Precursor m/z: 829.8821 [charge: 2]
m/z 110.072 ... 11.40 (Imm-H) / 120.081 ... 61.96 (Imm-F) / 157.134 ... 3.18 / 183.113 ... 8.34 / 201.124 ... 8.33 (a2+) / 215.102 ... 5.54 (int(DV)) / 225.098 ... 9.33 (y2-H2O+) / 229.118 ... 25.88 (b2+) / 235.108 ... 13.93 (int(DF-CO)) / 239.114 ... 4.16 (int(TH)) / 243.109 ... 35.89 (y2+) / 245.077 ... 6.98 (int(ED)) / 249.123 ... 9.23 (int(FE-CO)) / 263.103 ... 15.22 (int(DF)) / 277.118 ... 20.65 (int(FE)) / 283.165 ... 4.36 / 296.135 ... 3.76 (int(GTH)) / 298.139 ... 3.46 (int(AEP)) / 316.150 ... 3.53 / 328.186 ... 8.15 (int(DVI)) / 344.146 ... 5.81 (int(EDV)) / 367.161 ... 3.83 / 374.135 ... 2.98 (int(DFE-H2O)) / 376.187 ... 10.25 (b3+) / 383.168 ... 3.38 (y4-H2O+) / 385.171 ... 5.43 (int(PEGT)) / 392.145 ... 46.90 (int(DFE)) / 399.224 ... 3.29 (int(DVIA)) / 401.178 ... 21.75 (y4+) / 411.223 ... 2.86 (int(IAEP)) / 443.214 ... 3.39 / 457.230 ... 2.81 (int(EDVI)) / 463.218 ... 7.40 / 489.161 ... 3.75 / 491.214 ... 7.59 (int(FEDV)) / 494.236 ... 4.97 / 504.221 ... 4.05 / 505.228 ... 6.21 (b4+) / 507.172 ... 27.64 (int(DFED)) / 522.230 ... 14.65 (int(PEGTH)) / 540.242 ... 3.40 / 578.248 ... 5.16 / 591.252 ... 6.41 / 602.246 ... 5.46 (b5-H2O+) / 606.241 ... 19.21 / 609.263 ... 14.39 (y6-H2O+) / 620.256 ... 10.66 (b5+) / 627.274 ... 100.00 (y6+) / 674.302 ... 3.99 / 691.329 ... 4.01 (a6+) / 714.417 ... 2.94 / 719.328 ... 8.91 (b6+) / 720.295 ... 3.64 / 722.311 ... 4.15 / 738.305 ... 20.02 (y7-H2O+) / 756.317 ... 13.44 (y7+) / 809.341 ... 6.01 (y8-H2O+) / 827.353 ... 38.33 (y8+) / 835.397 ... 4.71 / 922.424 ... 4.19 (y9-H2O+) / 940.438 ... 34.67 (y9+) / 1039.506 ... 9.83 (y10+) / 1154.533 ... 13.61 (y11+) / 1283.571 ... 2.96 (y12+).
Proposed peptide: IDFEDVIAEPEGTHS (prob. 0.99)
PTMs: none; Formula: C72H107N17O28; Theoretical neutral mass: 1657.7471 Da; Share of listed intensity explained: 87%; Backbone bonds with an ion: 10 of 14; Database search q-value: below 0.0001; Source protein: Caveolin-1 (CAV1, Q03135)

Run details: The biological source of the sample is Homo sapiens. The sample: material: brain microvessels; extract: tryptic peptides (FASP). Cleaved with trypsin. Run on Q Exactive HF, fragmented with HCD.